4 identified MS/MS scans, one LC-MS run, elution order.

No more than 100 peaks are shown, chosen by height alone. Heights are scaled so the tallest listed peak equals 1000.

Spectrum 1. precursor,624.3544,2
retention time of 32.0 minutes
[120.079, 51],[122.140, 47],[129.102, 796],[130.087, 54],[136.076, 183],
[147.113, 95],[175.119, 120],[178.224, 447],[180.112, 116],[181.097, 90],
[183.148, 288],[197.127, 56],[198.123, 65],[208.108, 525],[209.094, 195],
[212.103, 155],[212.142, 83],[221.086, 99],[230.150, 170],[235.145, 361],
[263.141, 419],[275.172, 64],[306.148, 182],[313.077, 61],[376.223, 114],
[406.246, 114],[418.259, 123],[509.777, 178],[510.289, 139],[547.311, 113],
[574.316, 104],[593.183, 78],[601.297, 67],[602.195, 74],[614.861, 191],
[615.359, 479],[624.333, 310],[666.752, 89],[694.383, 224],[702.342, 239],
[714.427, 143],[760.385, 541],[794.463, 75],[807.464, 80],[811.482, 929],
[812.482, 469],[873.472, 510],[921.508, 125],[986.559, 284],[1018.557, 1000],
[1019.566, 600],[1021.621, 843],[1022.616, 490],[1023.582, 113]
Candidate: TKPNIFETGIK (0.99)
Precursor error: +1.7 ppm; Intensity explained: 33%; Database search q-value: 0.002; Measured neutral mass: 1246.694 Da
Peak identities: 120.079 imm. F, 129.102 y1-H2O, 130.087 y1-NH3, 147.113 y1, 212.142 b2-H2O, 230.150 b2, 418.259 y4, 509.777 y9(2+), 547.311 y5, 601.297 internal-PNIFE, 615.359 precursor-H2O(2+), 694.383 y6, 702.342 internal-PNIFET, 807.464 y7, 921.508 y8, 1018.557 y9, 1019.566 y9 iso1

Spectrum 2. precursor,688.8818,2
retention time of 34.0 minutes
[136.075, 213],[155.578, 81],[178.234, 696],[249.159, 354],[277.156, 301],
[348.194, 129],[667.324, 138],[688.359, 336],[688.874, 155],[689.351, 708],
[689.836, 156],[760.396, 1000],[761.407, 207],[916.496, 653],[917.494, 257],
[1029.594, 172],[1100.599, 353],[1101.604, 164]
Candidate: YIALGVPTNSSVR (0.90)
Precursor error: +2.2 ppm; Intensity explained: 56%; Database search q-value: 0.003; Measured neutral mass: 1375.749 Da
Peak identities: 136.075 imm. Y, 249.159 a2, 277.156 b2, 348.194 b3, 760.396 y7, 916.496 y9, 917.494 y9 iso1, 1100.599 y11, 1101.604 y11 iso1

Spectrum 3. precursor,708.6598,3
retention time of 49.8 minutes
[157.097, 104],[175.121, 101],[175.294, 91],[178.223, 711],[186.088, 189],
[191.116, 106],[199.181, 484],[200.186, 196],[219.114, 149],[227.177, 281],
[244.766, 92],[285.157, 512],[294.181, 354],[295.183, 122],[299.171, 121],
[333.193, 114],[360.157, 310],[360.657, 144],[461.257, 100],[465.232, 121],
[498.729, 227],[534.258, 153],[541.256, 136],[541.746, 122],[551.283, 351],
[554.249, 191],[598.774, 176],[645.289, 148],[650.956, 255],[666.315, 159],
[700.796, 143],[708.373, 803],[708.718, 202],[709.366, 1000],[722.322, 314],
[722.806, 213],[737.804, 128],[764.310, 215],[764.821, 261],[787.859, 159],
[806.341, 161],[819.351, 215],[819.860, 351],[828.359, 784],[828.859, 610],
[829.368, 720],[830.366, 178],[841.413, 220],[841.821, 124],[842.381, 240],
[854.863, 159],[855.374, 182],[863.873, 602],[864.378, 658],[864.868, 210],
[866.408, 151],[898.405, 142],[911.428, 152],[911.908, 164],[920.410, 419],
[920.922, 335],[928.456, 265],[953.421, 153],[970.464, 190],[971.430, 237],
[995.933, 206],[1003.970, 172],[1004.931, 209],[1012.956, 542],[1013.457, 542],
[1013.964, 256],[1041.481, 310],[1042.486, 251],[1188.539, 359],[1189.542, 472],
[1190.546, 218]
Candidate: VGQLAPDFSATAVYDQEFK with a calcium ion in place of two protons (+37.947 Da) (unlocalised) (0.90)
Measured neutral mass: 2122.958 Da
Peak identities: 157.097 b2, 285.157 b3, 294.181 y2, 295.183 y2 iso1, 299.171 internal-GQL, 534.258 y4-NH3, 551.283 y4, 666.315 y5, 819.351 y14-H2O(2+), 819.860 y14-H2O(2+) iso1, 828.359 y14(2+), 828.859 y14(2+) iso1, 829.368 y14(2+) iso2, 854.863 y15-H2O(2+), 855.374 y15-NH3(2+), 863.873 y15(2+), 864.378 y15(2+) iso1, 911.428 y7-NH3, 911.908 y16-NH3(2+), 920.410 y16(2+), 928.456 y7, 953.421 b9, 1003.970 y18-H2O(2+), 1012.956 y18(2+), 1013.457 y18(2+) iso1, 1013.964 y18(2+) iso2

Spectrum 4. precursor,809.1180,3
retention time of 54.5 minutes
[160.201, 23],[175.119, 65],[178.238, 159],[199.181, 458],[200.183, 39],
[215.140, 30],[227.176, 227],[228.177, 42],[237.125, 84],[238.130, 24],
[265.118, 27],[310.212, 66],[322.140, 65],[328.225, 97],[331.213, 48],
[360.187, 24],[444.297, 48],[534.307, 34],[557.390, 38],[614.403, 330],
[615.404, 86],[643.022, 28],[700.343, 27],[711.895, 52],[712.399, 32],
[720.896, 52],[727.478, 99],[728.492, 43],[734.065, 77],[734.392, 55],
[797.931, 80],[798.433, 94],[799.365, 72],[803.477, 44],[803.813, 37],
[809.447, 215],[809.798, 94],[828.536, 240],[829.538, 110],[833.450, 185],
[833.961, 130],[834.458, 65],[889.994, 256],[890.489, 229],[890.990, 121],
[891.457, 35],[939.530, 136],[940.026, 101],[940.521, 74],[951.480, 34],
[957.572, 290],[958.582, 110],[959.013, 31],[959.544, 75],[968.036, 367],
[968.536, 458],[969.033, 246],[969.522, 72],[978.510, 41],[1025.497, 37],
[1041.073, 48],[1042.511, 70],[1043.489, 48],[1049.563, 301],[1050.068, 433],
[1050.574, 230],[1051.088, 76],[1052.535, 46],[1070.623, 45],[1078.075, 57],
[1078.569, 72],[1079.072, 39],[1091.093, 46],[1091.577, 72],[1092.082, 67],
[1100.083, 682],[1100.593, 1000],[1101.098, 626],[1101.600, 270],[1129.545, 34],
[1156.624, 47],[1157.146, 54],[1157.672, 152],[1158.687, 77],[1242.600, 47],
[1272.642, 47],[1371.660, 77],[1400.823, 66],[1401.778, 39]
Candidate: LITYGVLAGDKDSIETIGIIGVR + a sodium ion in place of a proton (+21.982 Da) (site open) (0.90)
Measured neutral mass: 2424.332 Da
Peak identities: 175.119 y1, 199.181 a2, 200.183 a2 iso1, 215.140 internal-IT, 227.176 b2, 228.177 b2 iso1, 237.125 internal-TY-CO, 238.130 internal-TY-CO iso1, 265.118 internal-TY, 310.212 b3-H2O, 322.140 internal-TYG, 328.225 b3, 331.213 y3, 444.297 y4, 557.390 y5, 614.403 y6, 615.404 y6 iso1, 727.478 y7, 797.931 y15(2+), 798.433 y15(2+) iso1, 828.536 y8, 829.538 y8 iso1, 833.450 y16(2+), 889.994 y17(2+), 890.489 y17(2+) iso1, 890.990 y17(2+) iso2, 939.530 y18(2+), 940.026 y18(2+) iso1, 940.521 y18(2+) iso2, 957.572 y9, 958.582 y9 iso1, 959.013 y19-H2O(2+), 968.036 y19(2+), 968.536 y19(2+) iso1, 969.033 y19(2+) iso2, 1041.073 y20-NH3(2+), 1049.563 y20(2+), 1050.068 y20(2+) iso1, 1050.574 y20(2+) iso2, 1091.093 y21-H2O(2+), 1091.577 y21-NH3(2+), 1092.082 y21-NH3(2+) iso1, 1100.083 y21(2+), 1100.593 y21(2+) iso1, 1101.098 y21(2+) iso2, 1101.600 y21(2+) iso3, 1156.624 y22(2+), 1157.672 y11, 1400.823 y13

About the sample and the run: Source species: Pyropia haitanensis. Conditions of this sample: material: thalli; treatment: hydrated (control). The sample was digested using trypsin. Fragmentation: HCD; instrument: Orbitrap Fusion Lumos.